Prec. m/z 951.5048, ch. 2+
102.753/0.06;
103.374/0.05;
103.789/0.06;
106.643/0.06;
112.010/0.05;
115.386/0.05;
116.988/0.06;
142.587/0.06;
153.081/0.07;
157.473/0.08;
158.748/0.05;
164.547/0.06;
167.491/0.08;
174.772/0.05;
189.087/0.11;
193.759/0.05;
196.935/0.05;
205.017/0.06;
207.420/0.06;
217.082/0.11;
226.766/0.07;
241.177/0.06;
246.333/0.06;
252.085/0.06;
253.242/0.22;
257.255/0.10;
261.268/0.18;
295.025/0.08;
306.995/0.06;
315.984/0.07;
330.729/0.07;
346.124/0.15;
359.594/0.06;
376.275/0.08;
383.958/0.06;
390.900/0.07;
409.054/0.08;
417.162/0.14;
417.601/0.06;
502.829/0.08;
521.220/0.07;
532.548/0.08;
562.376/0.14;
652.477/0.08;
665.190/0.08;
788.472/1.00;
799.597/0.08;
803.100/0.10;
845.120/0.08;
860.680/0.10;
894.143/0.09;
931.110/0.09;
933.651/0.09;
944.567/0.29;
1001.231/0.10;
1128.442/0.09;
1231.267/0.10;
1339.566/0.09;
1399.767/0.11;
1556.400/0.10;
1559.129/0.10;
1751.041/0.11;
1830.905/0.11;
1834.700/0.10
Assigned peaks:
* 376.275 = y1 +K(+229.16)
* 562.376 = y3 +SV
* 788.472 = y5 +PE
* 944.567 = y7 +GV
* 217.082 = b2 +SE
* 346.124 = b3 +E
* 417.162 = b4 +A
* 189.087 = a2
Putative peptide: SEEAINNSIGVPESVK(+229.16), 0.90
Modified residues: a TMT 6/10/11-plex tag on K16
Calculated monoisotopic mass: 1900.9945 Da
Precursor mass error: +0.3 ppm
Intensity explained: 31%
Cleavages seen: 7 of 15
Protein: Outer dynein arm-docking complex subunit 4 (MGAL_10B020476, A0A8B6DRX3)
Protein positions: 130-145
Measured neutral mass: 1900.995 Da
Residues the ladder does not order: S1-E2, I5-I9, G10-V11, P12-E13, S14-V15

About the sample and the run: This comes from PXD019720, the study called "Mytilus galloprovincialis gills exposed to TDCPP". Taxonomy: Mytilus galloprovincialis. Digestion of the proteins employed trypsin. Instrument = LTQ Orbitrap Elite.